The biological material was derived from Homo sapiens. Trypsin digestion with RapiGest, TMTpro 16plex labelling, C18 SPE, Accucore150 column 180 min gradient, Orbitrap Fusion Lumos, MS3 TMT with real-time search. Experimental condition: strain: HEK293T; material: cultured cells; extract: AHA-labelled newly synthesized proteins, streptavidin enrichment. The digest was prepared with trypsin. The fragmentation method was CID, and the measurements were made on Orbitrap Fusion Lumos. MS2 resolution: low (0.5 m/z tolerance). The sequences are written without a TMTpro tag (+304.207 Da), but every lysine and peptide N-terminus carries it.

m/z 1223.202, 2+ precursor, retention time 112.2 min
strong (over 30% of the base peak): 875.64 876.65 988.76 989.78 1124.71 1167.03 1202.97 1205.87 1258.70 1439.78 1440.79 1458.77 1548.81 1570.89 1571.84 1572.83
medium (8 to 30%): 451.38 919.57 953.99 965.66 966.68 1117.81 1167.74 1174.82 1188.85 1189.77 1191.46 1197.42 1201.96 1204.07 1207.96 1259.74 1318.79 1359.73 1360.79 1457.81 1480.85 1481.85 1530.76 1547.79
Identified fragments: 451.38 -> y1, 875.64 -> y5, 876.65 -> y5 isotope, 965.66 -> b6, 988.76 -> y6, 1188.85 -> y8, 1439.78 -> b10-H2O, 1440.79 -> b10-NH3, 1457.81 -> b10, 1480.85 -> y10, 1570.89 -> b11
Interpretation: QNASFLYETVLPVVEK (confidence 90%)
PTMs: only the fixed ones
Calculated mass: 2444.3812 Da
Explained intensity: 32%
Bond coverage: 5 of 15
Source protein: Exocyst complex component 8 (EXOC8, Q8IYI6)
Protein positions: 676-691
Taxon: Homo sapiens
Neutral mass: 2444.389 Da
Stretches of unproven order: Q1-L6, Y7-E8, T9-V10, P12-E15